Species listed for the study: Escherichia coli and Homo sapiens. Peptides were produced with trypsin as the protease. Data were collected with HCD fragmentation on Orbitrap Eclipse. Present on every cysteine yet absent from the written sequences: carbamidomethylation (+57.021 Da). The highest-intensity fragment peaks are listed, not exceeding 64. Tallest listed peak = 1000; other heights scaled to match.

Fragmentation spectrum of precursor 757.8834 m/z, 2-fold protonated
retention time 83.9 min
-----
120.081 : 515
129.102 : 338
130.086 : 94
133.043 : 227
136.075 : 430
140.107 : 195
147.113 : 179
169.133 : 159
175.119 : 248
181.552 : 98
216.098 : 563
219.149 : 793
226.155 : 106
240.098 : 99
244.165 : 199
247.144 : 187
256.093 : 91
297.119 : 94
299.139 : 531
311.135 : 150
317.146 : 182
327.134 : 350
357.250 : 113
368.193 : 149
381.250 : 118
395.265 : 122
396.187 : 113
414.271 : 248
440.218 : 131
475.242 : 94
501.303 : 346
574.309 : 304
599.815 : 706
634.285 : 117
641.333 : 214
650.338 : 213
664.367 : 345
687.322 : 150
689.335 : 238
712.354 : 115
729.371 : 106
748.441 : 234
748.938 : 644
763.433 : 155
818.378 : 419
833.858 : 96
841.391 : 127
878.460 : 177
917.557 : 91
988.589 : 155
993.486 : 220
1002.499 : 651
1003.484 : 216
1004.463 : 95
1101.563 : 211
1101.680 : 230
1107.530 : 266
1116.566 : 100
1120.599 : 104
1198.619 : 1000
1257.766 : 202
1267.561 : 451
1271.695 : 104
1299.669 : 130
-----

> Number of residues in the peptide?
Length: 12 residues.

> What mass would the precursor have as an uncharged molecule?
Using (m/z − 1.00728) × 2, the mass is 1513.752 Da.

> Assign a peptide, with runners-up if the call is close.
- TNTPVK[+56.0262]EDWNVR (prob. 90%)

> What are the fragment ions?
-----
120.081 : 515 ?
129.102 : 338 ?
130.086 : 94 ?
133.043 : 227 ?
136.075 : 430 ?
140.107 : 195 ?
147.113 : 179 ?
169.133 : 159 ?
175.119 : 248 y1
181.552 : 98 ?
216.098 : 563 b2
219.149 : 793 ?
226.155 : 106 ?
240.098 : 99 ?
244.165 : 199 ?
247.144 : 187 ?
256.093 : 91 ?
297.119 : 94 ?
299.139 : 531 ?
311.135 : 150 ?
317.146 : 182 b3
327.134 : 350 ?
357.250 : 113 ?
368.193 : 149 ?
381.250 : 118 internal-PVK[+56.0262]
395.265 : 122 ?
396.187 : 113 b4-18
414.271 : 248 ?
440.218 : 131 ?
475.242 : 94 ?
501.303 : 346 ?
574.309 : 304 y4
599.815 : 706 y9(2+)
634.285 : 117 ?
641.333 : 214 y10-18(2+)
650.338 : 213 y10(2+)
664.367 : 345 ?
687.322 : 150 ?
689.335 : 238 y5
712.354 : 115 ?
729.371 : 106 ?
748.441 : 234 ?
748.938 : 644 ?
763.433 : 155 ?
818.378 : 419 y6
833.858 : 96 ?
841.391 : 127 ?
878.460 : 177 ?
917.557 : 91 ?
988.589 : 155 ?
993.486 : 220 ?
1002.499 : 651 y7
1003.484 : 216 ?
1004.463 : 95 ?
1101.563 : 211 y8
1101.680 : 230 ?
1107.530 : 266 ?
1116.566 : 100 ?
1120.599 : 104 ?
1198.619 : 1000 y9
1257.766 : 202 ?
1267.561 : 451 ?
1271.695 : 104 ?
1299.669 : 130 y10
-----

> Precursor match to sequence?
Theory gives m/z 757.8835; the error is then -0.2 ppm.

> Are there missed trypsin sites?
The peptide contains none.

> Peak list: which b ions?
b2 and b3.

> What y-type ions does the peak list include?
y1, y4, y5, y6, y7, y8, y9 and y10.